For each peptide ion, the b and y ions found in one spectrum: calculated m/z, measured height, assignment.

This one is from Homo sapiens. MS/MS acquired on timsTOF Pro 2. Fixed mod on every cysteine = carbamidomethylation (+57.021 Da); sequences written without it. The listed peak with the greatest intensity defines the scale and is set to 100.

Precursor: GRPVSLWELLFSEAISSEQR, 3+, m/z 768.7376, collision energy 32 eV
(303.178,100) y2,
(925.489,94) b8,
(649.866,76) b11++,
(519.790,70) b9++,
(757.904,70) b13++,
(519.252,69) y4,
(606.284,68) y5,
(1153.548,64) y10,
(1006.480,62) y9,
(719.368,56) y6,
(398.727,55) b7++,
(849.964,52) b15++,
(432.220,48) y3,
(576.332,48) b10++,
(463.248,48) b8++,
(790.405,45) y7,
(610.367,42) b6,
(1038.573,42) b9,
(460.228,40) y8++,
(1151.657,27) b10,
(1514.800,27) b13,
(1298.726,27) b11,
(919.448,26) y8,
(497.283,24) b5,
(796.446,13) b7

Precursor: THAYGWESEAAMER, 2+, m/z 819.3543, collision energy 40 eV
(577.276,100) y5,
(1132.469,99) b10,
(304.162,91) y2,
(506.239,86) y4,
(793.351,82) y7,
(1203.506,82) b11,
(310.151,79) b3,
(530.236,79) b5,
(716.315,77) b6,
(1108.473,77) y9,
(239.114,62) b2,
(473.214,62) b4,
(1165.494,50) y10,
(1328.558,50) y11,
(435.202,49) y3,
(922.393,45) y8,
(706.319,23) y6,
(1399.595,17) y12

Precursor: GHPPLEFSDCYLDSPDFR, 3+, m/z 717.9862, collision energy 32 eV
(322.187,100) y2,
(736.326,87) y6,
(778.388,82) b7,
(849.410,80) y7,
(1012.473,71) y8,
(621.299,64) y5,
(980.447,62) b9,
(989.420,50) b17++,
(865.420,46) b8

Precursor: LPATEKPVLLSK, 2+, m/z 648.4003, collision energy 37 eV
(656.434,100) y6,
(1014.619,49) y9,
(836.488,49) b8,
(640.366,42) b6,
(1085.656,42) y10,
(784.529,42) y7,
(1062.656,41) b10,
(460.313,39) y4,
(949.572,37) b9,
(347.229,30) y3,
(1182.709,25) y11,
(737.419,21) b7,
(512.271,21) b5,
(913.572,20) y8,
(211.144,19) b2,
(383.229,15) b4,
(234.145,13) y2,
(559.381,10) y5,
(282.181,9) b3,
(1149.688,6) b11

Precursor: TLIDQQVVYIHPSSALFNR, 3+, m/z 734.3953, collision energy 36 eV
(702.375,100) y12++,
(891.468,78) y8,
(751.909,66) y13++,
(994.023,48) y17++,
(215.139,47) b2,
(652.841,46) y11++,
(879.968,34) y15++,
(514.767,33) y9++,
(436.230,32) y3,
(707.383,28) y6,
(328.223,27) b3,
(571.309,26) b5,
(794.416,25) y7,
(937.481,25) y16++,
(1630.870,24) y14,
(620.352,23) y5,
(699.367,22) b6,
(897.504,21) b8,
(571.309,20) y10++,
(815.939,19) y14++,
(549.314,19) y4,
(1403.743,18) y12,
(443.250,17) b4,
(1060.567,17) b9,
(1028.527,16) y9,
(791.417,15) b14++,
(1304.675,14) y11,
(798.436,13) b7,
(446.238,7) y8++